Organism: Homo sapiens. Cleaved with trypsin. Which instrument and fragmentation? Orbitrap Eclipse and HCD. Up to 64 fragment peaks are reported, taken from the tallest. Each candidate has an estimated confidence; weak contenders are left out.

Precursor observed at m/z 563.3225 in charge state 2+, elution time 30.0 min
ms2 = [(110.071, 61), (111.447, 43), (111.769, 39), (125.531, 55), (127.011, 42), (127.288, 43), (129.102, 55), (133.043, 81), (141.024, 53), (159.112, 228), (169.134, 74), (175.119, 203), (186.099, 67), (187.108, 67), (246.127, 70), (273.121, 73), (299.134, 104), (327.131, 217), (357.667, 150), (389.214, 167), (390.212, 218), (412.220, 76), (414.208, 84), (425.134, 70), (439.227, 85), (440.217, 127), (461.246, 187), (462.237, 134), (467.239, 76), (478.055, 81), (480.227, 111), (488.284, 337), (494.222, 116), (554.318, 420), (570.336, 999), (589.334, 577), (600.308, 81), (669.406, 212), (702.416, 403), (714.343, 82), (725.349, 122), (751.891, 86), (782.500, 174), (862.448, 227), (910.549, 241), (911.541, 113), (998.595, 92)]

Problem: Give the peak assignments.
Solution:
ion	m/z
y1	175.119
b3	273.121
b4-NH3	327.131
b5-H2O	439.227
b5-NH3	440.217
precursor-H2O^2+	554.318
y6	570.336
y7	669.406
y8	782.500
y10	910.549

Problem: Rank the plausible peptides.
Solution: QSGALVPAAGVR (prob. 0.99)

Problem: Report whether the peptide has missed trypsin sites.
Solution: Missed sites: 0.

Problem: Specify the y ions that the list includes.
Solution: y1, y6, y7, y8 and y10.

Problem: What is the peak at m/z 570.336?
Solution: Ion y6 is the peak at m/z 570.336: the last 6 residues (PAAGVR), charge 1+.

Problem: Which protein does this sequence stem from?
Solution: Receptor-type tyrosine-protein phosphatase U (PTPRU, Q92729), residues 227 to 238.